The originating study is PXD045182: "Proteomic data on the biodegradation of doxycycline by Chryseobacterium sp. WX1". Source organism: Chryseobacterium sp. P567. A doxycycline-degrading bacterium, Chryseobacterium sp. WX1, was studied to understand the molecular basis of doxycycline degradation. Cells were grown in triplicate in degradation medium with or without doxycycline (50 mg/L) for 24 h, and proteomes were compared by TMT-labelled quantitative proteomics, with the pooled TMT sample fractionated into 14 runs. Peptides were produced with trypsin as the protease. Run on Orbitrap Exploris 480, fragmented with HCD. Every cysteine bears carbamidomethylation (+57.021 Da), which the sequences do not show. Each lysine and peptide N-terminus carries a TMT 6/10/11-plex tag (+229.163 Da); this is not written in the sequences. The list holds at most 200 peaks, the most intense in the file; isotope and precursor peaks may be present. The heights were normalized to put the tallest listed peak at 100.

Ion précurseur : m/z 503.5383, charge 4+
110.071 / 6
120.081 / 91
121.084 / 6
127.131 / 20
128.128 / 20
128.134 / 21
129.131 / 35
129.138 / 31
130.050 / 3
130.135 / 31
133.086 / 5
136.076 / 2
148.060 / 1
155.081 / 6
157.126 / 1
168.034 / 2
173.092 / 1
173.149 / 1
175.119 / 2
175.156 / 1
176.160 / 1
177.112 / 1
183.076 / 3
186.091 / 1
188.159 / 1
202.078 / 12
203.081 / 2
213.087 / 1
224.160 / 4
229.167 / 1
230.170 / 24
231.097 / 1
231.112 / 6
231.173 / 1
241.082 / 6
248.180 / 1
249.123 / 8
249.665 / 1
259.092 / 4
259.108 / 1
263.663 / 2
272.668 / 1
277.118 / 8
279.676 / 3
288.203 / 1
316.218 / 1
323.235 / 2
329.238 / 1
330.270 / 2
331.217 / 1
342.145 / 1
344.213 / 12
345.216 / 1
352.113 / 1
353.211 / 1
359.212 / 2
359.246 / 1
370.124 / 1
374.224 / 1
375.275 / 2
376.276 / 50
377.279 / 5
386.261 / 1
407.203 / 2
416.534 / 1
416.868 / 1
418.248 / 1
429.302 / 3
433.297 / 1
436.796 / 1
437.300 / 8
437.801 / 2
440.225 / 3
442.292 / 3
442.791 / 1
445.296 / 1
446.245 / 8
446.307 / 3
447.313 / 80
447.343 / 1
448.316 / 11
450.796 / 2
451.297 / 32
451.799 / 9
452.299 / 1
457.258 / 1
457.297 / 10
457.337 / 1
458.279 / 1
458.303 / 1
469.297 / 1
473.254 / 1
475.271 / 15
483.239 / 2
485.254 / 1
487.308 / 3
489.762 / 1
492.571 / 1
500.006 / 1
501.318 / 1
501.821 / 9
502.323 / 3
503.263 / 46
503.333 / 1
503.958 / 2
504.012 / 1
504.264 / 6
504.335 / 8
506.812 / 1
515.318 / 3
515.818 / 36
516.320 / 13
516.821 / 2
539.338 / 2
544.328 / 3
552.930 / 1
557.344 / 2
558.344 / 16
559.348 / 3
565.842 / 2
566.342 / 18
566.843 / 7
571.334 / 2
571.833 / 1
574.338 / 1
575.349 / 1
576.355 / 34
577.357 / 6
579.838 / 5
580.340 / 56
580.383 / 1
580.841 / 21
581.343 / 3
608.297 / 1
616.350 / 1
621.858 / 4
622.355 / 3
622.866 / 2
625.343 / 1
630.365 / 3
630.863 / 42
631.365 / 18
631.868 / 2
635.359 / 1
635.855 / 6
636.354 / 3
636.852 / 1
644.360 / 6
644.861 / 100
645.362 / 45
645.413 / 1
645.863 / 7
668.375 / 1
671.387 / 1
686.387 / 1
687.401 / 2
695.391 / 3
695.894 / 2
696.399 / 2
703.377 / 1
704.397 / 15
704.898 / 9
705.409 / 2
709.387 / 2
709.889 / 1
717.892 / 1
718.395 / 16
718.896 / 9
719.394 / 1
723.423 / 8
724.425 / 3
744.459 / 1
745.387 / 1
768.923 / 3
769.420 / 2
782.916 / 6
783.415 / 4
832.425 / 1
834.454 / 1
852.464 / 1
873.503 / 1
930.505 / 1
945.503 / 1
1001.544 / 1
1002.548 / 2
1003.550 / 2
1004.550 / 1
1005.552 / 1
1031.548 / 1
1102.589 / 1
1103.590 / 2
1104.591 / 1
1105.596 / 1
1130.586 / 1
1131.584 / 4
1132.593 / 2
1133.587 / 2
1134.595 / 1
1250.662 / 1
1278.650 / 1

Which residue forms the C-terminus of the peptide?
Residue: lysine (K).

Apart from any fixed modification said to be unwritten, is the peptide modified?
Negative.

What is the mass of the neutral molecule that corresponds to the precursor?
2010.124 Da, the result of (m/z minus 1.00728) times 4.

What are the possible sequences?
{"NLSKEEEFEAK": "secure, 99%"}

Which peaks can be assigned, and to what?
120.081: F immonium, 121.084: F immonium iso1, 127.131: tag reporter, 128.128: tag reporter, 128.134: tag reporter, 129.131: tag reporter, 129.138: tag reporter, 130.135: tag reporter, 224.160: y2++, 230.170: tag ion, 231.097: internal-EE-CO, 231.173: tag ion iso1, 241.082: internal-EE-H2O, 249.123: internal-EF-CO, 259.092: internal-EE, 259.108: internal-EF-H2O, 277.118: internal-EF, 279.676: y3-H2O++, 316.218: a1, 344.213: b1, 345.216: b1 iso1, 353.211: y4-H2O++, 359.246: y1-NH3, 376.276: y1, 377.279: y1 iso1, 429.302: a2, 442.292: b4-H2O++, 442.791: b4-H2O++ iso1, 445.296: internal-SK, 447.313: y2, 448.316: y2 iso1, 451.297: b4++, 451.799: b4++ iso1, 452.299: b4++ iso2, 457.297: b2, 458.303: b2 iso1, 469.297: internal-KE-H2O, 487.308: internal-KE, 506.812: b5-H2O++, 515.818: b5++, 516.320: b5++ iso1, 516.821: b5++ iso2, 544.328: b3, 558.344: y3-H2O, 559.348: y3-H2O iso1, 571.334: b6-H2O++, 571.833: b6-H2O++ iso1, 574.338: internal-SKE, 576.355: y3, 577.357: y3 iso1, 580.340: b6++, 580.841: b6++ iso1, 581.343: b6++ iso2, 616.350: internal-KEE, 635.855: b7-H2O++, 636.354: b7-H2O++ iso1, 636.852: b7-H2O++ iso2, 644.861: b7++, 645.362: b7++ iso1, 645.863: b7++ iso2, 703.377: internal-SKEE, 705.409: y4-H2O, 709.387: b8-H2O++, 709.889: b8-H2O++ iso1, 718.395: b8++, 718.896: b8++ iso1, 719.394: b8++ iso2, 723.423: y4, 724.425: y4 iso1, 745.387: internal-KEEE, 768.923: y9-H2O++, 769.420: y9-H2O++ iso1, 782.916: b9++, 783.415: b9++ iso1, 852.464: y5